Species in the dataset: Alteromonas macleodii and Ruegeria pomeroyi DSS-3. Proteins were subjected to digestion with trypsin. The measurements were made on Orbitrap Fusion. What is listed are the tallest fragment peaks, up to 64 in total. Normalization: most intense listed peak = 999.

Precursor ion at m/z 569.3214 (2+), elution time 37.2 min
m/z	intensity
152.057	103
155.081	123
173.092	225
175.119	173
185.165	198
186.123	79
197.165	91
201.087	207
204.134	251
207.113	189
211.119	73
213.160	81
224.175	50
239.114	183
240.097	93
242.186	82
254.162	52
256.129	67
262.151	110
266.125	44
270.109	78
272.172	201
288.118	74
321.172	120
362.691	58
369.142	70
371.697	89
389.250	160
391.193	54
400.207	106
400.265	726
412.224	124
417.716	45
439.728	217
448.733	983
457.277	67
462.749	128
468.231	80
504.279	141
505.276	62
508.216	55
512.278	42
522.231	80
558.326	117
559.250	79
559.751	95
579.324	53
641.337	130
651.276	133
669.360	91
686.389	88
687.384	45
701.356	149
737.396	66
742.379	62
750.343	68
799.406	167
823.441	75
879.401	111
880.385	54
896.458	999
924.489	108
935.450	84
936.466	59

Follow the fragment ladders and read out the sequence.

Precursor record: m/z 569.3214 | charge 2+ | neutral mass 1136.628 Da.

Starting from water plus a proton (19.018), the y series reads from the C-terminus:
y1 175.119: +156.101 = R
y3 389.250: +214.131 = a mass that would fit L/I + T
y4 504.279: +115.029 = D
y5 641.337: +137.058 = H
y6 742.379: +101.042 = T
y7 799.406: +57.027 = G
y8 896.458: +97.052 = P
Gap from the last y ion to MH+: 241.18 = a mass that would fit K + L/I

The steps fix [241.18 Da]PGTHD[214.131 Da]R, where a mass stands for residues that they leave open.

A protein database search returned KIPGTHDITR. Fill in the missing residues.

KI weighs 241.179, for the gap of 241.18.
IT weighs 214.132, for the gap of 214.131.
The peptide's calculated mass is 1136.630 Da.

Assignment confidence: 0.99
Marked peaks:
896.458: y8
448.733: y8^2+
439.728: y8-H2O^2+
175.119: y1
799.406: y7
389.250: y3
504.279: y4
641.337: y5
321.172: y5^2+
400.207: y7^2+
371.697: y6^2+
242.186: b2
256.129: int PGT
505.276: y9^2+
742.379: y6
362.691: y6-H2O^2+
508.216: int PGTHD
224.175: b2-H2O
Probably mixed in: QQEVEMESR (2+), giving y2 262.151, y3 391.193, y4 522.231, y5 651.276, y6 750.343